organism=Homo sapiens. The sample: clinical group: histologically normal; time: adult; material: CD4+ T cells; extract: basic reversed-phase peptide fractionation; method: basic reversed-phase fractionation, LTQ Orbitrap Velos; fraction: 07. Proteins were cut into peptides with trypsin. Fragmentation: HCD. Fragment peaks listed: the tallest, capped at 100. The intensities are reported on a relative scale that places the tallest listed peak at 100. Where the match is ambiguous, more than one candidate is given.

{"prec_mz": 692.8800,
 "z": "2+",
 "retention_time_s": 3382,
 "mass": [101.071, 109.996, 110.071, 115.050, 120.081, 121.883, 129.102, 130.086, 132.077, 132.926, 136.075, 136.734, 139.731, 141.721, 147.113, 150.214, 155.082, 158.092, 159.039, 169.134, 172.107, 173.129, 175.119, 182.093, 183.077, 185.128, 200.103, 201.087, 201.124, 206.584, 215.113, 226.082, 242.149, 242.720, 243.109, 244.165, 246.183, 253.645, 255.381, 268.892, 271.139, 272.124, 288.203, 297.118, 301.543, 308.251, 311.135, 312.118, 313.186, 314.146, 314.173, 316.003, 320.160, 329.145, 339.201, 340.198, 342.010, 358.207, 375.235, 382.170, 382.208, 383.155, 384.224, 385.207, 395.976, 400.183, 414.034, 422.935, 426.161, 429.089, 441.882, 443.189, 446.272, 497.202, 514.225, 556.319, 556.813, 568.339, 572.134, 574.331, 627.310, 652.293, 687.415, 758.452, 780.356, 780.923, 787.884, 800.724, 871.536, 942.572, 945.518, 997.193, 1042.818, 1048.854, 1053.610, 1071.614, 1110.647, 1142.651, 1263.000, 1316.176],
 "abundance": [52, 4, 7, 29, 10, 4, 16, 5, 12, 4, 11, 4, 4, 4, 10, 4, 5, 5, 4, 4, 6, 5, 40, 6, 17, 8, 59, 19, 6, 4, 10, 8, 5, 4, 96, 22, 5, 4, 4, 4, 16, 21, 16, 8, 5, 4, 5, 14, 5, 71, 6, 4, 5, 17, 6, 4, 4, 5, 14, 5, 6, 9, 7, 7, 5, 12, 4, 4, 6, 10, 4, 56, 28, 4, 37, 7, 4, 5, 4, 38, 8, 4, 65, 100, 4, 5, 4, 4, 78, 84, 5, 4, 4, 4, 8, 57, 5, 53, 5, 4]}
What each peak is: 175.12 = y1; 288.20 = y2; 375.24 = y3; 446.27 = y4; 574.33 = y5; 687.42 = y6; 758.45 = y7; 871.54 = y8; 942.57 = y9; 1071.61 = y10; 1142.65 = y11; 115.05 = b1; 243.11 = b2; 314.15 = b3; 443.19 = b4; 514.23 = b5; 627.31 = b6; 158.09 = y1-NH3; 358.21 = y3-NH3; 556.32 = y5-H2O; 1053.61 = y10-H2O; 226.08 = b2-NH3; 297.12 = b3-NH3; 426.16 = b4-NH3; 497.20 = b5-NH3; 215.11 = a2; 172.11 = internal QA-CO; 173.13 = internal SL-CO; 183.08 = internal AE-H2O; 185.13 = internal AL; 200.10 = internal QA; 201.09 = internal AE; 201.12 = internal SL; 242.15 = internal LQ; 272.12 = internal AEA; 311.14 = internal QAE-H2O; 313.19 = internal ALQ; 314.17 = internal EAL; 329.15 = internal QAE; 384.22 = internal ALQA; 385.21 = internal AEAL; 400.18 = internal QAEA; 101.07 = imm(Q)
Peptide: (+43.01)-AQAEALALQASLR 99%
Modified residues: carbamylation on the N-terminus
Chemical formula: C58H101N19O20
Theoretical neutral mass: 1383.7470 Da
Intensity explained: 78%
Bonds covered: 12 of 12
Protein: Transforming acidic coiled-coil-containing protein 3 (TACC3, Q9Y6A5)
Position in protein: 789-801
Precursor neutral mass: 1383.745 Da